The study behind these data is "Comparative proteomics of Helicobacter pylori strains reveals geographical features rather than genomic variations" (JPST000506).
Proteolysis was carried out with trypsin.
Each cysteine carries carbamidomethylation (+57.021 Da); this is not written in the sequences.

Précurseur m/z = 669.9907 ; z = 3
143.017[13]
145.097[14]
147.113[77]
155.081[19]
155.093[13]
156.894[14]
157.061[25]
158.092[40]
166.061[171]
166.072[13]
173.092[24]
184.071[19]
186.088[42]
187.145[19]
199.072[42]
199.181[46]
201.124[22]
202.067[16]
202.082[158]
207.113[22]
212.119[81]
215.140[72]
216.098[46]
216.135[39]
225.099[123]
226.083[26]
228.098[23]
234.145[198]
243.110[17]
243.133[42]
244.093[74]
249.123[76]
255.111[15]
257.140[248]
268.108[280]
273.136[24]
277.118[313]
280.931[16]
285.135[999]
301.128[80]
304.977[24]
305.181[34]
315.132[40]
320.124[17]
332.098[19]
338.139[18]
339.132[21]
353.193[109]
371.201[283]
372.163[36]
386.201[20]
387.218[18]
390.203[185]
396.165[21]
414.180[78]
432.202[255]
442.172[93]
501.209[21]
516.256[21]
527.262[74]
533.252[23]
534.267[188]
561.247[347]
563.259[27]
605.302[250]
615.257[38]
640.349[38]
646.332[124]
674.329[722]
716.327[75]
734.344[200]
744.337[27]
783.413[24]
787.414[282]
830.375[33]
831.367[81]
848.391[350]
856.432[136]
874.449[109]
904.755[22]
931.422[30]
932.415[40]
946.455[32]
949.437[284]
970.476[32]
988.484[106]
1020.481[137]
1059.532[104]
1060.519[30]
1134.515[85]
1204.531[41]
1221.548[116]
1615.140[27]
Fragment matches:
internal AT-CO: 145.097
y1: 147.113
internal AT-H2O: 155.081
internal NA-CO: 158.092
internal AT: 173.092
internal SN-H2O: 184.071
internal NA: 186.088
internal IS: 201.124
internal SN: 202.082
internal EI-CO: 215.140
internal TN: 216.098
y2-H2O: 216.135
internal HS: 225.099
internal NE-H2O: 226.083
y2: 234.145
internal EI: 243.133
internal NE: 244.093
internal FE-CO: 249.123
a2: 257.140
internal YH-CO: 273.136
internal FE: 277.118
b2: 285.135
internal YH: 301.128
internal NEA: 315.132
y3-H2O: 353.193
y3: 371.201
internal AYH: 372.163
internal ISNA: 386.201
internal FEI: 390.203
b3: 432.202
internal EAYH: 501.209
y4-H2O: 516.256
internal HFEI: 527.262
a4: 533.252
y4: 534.267
b4: 561.247
y5: 605.302
a5: 646.332
b5: 674.329
y6-H2O: 716.327
y6: 734.344
b6: 787.414
y7-H2O: 830.375
y7-NH3: 831.367
y7: 848.391
b7-H2O: 856.432
b7: 874.449
b16++: 931.422
y8-NH3: 932.415
y8: 949.437
b8-H2O: 970.476
b8: 988.484
y9: 1020.481
b9: 1059.532
y10: 1134.515
y11-NH3: 1204.531
y11: 1221.548
Rank 1: FHFEIISNATNEAYHSK
ID confidence: secure
PTMs: none; Calculated monoisotopic mass: 2006.9486 Da; Explained intensity: 84%; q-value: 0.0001; From protein: Malonyl CoA-acyl carrier protein transacylase (fabD, A0AAW8XGY9); Protein positions: 221-237; Protein's organism: Helicobacter pylori